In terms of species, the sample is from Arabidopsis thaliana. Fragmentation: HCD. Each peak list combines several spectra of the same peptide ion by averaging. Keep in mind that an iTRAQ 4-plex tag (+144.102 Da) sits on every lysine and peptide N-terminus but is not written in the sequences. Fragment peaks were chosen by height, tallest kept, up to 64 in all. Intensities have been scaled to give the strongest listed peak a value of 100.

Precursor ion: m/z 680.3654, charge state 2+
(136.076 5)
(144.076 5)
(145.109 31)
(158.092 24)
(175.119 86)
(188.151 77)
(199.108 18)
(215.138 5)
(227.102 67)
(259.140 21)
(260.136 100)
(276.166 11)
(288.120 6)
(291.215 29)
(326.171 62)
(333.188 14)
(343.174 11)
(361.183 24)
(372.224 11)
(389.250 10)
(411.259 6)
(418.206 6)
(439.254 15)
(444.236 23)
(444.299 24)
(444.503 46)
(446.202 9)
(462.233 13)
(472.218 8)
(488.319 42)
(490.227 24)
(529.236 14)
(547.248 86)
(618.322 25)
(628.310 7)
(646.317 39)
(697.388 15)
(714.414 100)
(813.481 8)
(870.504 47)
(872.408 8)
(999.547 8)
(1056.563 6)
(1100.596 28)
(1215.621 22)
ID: DTEGVPEVLTR [very strong]
Modifications: only the fixed ones | Formula: C55[13C]3H98N15[15N]O21 | Calculated mass: 1358.7163 Da | Intensity explained: 79% | Backbone bonds with an ion: 9 of 10 | Protein: Probable plastid-lipid-associated protein 13, chloroplastic (PAP13, Q8S9M1) | Location: 273-283 | Order not shown by the fragments: P6-E7
Fragment matches:
175.119  y1
276.166  y2
389.250  y3
488.319  y4
714.414  y6
813.481  y7
870.504  y8
999.547  y9
1100.596  y10
260.136  b1
361.183  b2
490.227  b3
547.248  b4
646.317  b5
872.408  b7
158.092  y1-NH3
259.140  y2-NH3
372.224  y3-NH3
697.388  y6-NH3
343.174  b2-H2O
472.218  b3-H2O
529.236  b4-H2O
628.310  b5-H2O
333.188  a2
462.233  a3
618.322  a5
199.108  int PE-CO
215.138  int LT
227.102  int PE
288.120  int TEG
326.171  int VPE
439.254  int PEVL
145.109  tag ion